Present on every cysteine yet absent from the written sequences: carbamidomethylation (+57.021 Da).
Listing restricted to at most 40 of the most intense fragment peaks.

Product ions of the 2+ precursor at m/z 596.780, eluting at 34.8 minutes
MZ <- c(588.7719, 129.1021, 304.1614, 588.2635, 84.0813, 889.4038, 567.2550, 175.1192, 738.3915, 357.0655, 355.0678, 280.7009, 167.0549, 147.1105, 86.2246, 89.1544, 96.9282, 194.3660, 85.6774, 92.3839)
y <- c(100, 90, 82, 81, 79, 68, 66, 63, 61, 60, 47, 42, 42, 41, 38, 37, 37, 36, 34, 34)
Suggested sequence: RPNFNMEER [90%]
Chemical formula: C49H77N17O16S; Calculated mass: 1191.5455 Da; Bonds covered: 2 of 8; From protein: Fructose-1,6-bisphosphatase class 3 (fbp, A0ABN3ZEW6); Position in protein: 320-328; Protein's organism: Bacillus atrophaeus
Identified fragments: {"y_2": 304.16, "p-17^2+": 588.26, "b_7": 889.40, "y_1": 175.12}

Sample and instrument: Species sampled: Bacillus atrophaeus ATCC 9372. Sample conditions: strain: ATCC 9372; material: spores; extract: SDS-PAGE single band, trypsin digest. Enzyme used for proteolysis: trypsin. What were the spectra measured on? Q Exactive HF.